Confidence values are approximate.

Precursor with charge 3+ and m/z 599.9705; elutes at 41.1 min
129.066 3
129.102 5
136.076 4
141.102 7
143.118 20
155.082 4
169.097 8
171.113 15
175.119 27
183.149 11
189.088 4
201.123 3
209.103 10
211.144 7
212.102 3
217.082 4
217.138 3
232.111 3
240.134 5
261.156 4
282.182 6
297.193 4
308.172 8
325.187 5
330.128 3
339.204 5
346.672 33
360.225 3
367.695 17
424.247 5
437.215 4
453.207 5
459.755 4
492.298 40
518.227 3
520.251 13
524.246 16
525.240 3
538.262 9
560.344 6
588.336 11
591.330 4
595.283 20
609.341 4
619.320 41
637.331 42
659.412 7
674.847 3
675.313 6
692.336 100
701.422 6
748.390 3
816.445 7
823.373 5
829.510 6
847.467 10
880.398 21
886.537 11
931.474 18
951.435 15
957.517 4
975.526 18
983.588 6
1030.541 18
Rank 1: AHVETVPLAGMPAAYDR
Reliability: secure, 99%
Next best: n/a
Modified residues: none
Chemical formula: C79H124N22O24S
Monoisotopic mass: 1796.8880 Da
Precursor mass error: +1.0 ppm
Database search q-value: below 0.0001
From protein: alcohol dehydrogenase (FRAAL1637, Q0RQ84)
Residues: 311-327
Organism: Frankia alni
Observed mass: 1796.890 Da
Fragment annotation: y1 = 175.119, y3 = 453.207, y4 = 524.246, y5 = 595.283, y6 = 692.336, y6(2+) = 346.672, y7 = 823.373, y8 = 880.398, y9 = 951.435, b2 = 209.103, b3 = 308.172, b4 = 437.215, b5 = 538.262, b6 = 637.331, b7(2+) = 367.695, b8 = 847.467, b9(2+) = 459.755, b10 = 975.526, y6-NH3 = 675.313, b5-H2O = 520.251, b6-H2O = 619.320, b10-H2O = 957.517, int. AG = 129.066, int. PA-CO = 141.102, int. PA = 169.097, int. PL-CO = 183.149, int. TV = 201.123, int. PL = 211.144, int. PAA = 240.134, int. PLA = 282.182, int. PLAG = 339.204, int. PAAYD = 518.227, imm(Y) = 136.076

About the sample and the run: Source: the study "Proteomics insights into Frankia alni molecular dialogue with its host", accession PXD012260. The sample was sourced from Frankia alni ACN14a. Conditions of this sample: strain: ACN14a. Peptides were generated by digestion with trypsin. Mass spectrometer: Q Exactive.